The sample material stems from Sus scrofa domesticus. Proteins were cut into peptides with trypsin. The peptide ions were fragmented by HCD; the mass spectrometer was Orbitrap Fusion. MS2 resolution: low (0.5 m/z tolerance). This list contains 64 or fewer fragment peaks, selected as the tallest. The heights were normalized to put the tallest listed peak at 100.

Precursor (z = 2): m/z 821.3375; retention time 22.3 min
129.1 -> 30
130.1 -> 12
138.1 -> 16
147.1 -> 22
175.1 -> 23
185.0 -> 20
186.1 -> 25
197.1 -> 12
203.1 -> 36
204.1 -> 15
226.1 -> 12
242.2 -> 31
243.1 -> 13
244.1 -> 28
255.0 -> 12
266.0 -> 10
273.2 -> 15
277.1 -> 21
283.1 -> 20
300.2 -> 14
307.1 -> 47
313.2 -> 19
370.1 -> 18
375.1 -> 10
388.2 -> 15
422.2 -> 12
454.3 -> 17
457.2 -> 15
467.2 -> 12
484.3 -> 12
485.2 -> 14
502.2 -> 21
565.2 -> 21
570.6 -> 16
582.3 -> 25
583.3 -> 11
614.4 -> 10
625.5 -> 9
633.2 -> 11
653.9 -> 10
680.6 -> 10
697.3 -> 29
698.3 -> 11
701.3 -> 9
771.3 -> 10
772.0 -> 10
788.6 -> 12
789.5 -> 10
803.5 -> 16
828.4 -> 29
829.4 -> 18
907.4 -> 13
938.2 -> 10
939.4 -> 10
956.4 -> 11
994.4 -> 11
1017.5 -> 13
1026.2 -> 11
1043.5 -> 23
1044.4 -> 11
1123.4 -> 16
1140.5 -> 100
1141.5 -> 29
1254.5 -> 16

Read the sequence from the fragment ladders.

Precursor m/z = 821.3375, charge = 2+, neutral mass = 1640.660 Da.

y series from the C-terminal end, starting value H2O + H+ (19.018):
y1 147.1: +128.1 = K/Q
y2 307.1: +160.0 = C(+57.02)
y3 454.3: +147.2 = F
y4 582.3: +128.0 = K/Q
y5 697.3: +115.0 = D
y6 828.4: +131.1 = M
y7 956.4: +128.0 = K/Q
y8 1043.5: +87.1 = S
y9 1140.5: +97.0 = P
y10 1254.5: +114.0 = N
Step from the last y ion to MH+: 387.2 = a gap (residues unknown)

For the b series, read from the N-terminus and start from a proton (1.007):
b2 203.1: +202.1 = a mass that would fit A + M, or D + S, or T + T
b4 388.2: +185.1 = a mass that would fit A + N, or G + K/Q
b5 502.2: +114.0 = N

These singly charged ions give only part of the sequence: [202.1][185.1]NPS(K/Q)MD(K/Q)FC(cam)(K/Q).

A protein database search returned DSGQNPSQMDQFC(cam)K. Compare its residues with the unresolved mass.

Gap 202.1 -> DS (202.059)
Gap 185.1 -> GQ (185.080)
Its calculated mass is 1640.656 Da, and the precursor gives 1640.660.

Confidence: secure
Peak assignments:
  129.1 y1-18
  147.1 y1
  175.1 a2
  185.0 b2-18
  203.1 b2
  242.2 b3-18
  307.1 y2
  388.2 b4
  454.3 y3
  485.2 b5-17
  502.2 b5
  565.2 y4-17
  582.3 y4
  583.3 y4+i
  697.3 y5
  698.3 y5+i
  828.4 y6
  829.4 y6+i
  939.4 y7-17
  956.4 y7
  1043.5 y8
  1044.4 y8+i
  1140.5 y9
  1141.5 y9+i
  1254.5 y10